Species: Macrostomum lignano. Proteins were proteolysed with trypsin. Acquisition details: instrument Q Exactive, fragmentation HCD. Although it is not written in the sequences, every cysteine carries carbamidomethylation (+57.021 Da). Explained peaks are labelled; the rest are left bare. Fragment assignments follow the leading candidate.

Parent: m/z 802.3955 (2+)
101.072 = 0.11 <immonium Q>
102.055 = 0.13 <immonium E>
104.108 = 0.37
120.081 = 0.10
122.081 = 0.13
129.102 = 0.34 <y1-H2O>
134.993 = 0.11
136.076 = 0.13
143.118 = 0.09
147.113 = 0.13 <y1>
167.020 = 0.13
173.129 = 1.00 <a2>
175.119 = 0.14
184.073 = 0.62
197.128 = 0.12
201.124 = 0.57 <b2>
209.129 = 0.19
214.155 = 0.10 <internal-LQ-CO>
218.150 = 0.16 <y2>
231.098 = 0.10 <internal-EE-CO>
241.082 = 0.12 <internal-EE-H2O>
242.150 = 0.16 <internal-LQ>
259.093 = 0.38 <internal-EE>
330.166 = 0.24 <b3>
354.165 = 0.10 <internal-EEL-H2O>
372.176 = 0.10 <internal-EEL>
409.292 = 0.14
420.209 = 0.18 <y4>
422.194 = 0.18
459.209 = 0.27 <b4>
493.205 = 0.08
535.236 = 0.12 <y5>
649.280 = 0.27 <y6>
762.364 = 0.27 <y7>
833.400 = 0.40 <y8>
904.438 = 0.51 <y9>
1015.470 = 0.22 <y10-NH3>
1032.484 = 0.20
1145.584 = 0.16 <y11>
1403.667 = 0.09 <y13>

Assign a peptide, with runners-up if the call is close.
TVEELQAALNDSDAK - 99%

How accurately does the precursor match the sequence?
Compared with the calculated m/z (802.3941), the error amounts to +1.7 ppm.

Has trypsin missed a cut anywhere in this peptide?
None.

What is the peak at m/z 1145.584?
Peak at m/z 1145.584, assigned y11: the last 11 residues (LQAALNDSDAK), charge 1+.